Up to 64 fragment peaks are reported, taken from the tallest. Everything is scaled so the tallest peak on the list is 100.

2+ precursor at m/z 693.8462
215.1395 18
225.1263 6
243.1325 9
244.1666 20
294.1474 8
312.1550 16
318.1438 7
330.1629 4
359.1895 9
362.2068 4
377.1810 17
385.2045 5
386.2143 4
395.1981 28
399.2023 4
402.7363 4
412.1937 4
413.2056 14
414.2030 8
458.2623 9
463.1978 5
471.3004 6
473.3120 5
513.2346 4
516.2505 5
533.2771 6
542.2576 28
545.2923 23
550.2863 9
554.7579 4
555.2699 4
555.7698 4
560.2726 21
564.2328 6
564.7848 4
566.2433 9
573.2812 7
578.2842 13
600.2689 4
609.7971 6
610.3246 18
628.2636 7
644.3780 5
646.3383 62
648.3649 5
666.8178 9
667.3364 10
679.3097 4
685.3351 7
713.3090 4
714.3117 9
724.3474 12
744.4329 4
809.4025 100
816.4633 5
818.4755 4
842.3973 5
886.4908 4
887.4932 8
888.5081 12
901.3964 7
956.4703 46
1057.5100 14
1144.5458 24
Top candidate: ELSTFYTSVDPK
Assignment confidence: 99%
Mods: none
Elemental formula: C63H95N13O22
Theoretical neutral mass: 1385.6715 Da
Precursor mass error: +4.6 ppm
Residues the ladder does not order: E1-L2, P11-K12
Peak annotations:
244.1666	y2
359.1895	y3
458.2623	y4
545.2923	y5
646.3383	y6
809.4025	y7
956.4703	y8
1057.5100	y9
1144.5458	y10
243.1325	b2
330.1629	b3
578.2842	b5
842.3973	b7
225.1263	b2-H2O
312.1550	b3-H2O
413.2056	b4-H2O
560.2726	b5-H2O
215.1395	a2
550.2863	a5
685.3351	precursor-NH3++
513.2346	internal TFYT

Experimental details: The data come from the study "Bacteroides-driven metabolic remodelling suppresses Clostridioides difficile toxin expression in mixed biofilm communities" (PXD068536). The biological source of the sample is Phocaeicola dorei CL02T00C15. Recorded for this sample: strain: CL02T00C15; medium: SAB+ broth. Cleavage enzyme: trypsin. Measured on timsTOF Pro.